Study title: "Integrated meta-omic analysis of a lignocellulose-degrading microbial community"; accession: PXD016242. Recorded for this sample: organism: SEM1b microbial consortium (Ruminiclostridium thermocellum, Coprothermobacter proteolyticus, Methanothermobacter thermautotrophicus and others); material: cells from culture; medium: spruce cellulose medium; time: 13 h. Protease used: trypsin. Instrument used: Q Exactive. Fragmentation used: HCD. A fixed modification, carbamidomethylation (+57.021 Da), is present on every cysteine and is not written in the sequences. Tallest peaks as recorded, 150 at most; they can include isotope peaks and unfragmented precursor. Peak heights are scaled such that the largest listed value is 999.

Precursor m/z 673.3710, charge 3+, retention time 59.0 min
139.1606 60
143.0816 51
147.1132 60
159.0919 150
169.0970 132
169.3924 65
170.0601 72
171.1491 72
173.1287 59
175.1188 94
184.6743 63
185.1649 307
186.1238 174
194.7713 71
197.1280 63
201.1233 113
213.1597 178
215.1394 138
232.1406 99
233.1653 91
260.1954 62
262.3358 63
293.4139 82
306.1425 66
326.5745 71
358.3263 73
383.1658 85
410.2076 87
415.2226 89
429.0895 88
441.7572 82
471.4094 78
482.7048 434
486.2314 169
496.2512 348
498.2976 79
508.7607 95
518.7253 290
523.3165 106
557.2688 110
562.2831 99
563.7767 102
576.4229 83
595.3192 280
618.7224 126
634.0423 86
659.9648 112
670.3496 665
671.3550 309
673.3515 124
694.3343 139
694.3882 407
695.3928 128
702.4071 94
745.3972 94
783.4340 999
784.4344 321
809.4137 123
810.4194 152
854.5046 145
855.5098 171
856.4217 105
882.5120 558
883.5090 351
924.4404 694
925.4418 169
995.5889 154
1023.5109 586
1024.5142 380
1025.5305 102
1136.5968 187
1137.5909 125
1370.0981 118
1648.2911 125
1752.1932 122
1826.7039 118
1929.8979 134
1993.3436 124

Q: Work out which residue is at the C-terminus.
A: R (arginine).

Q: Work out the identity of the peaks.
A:
- y1+, 175.1188
- internal IV-CO, 185.1649
- internal IV, 213.1597
- y2+, 232.1406
- b8++, 441.7572
- b4+, 486.2314
- y4+, 496.2512
- b9++, 498.2976
- b5+, 557.2688
- y5+, 595.3192
- b6+, 670.3496
- b6+ iso1, 671.3550
- y6+, 694.3882
- y6+ iso1, 695.3928
- b7+, 783.4340
- b7+ iso1, 784.4344
- y7+, 809.4137
- a8+, 854.5046
- b8+, 882.5120
- b8+ iso1, 883.5090
- y8+, 924.4404
- y8+ iso1, 925.4418
- b9+, 995.5889
- y9+, 1023.5109
- y9+ iso1, 1024.5142
- y10+, 1136.5968
- y10+ iso1, 1137.5909

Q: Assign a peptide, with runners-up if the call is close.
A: RVDDAIIVLVDDVVYTGR
Estimated confidence: high, 99%

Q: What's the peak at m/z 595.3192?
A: The peak at m/z 595.3192 is the ion y5+, which here means the last 5 residues (VYTGR), charge 1+.

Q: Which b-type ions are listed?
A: b4, b5, b6, b7, b8 and b9.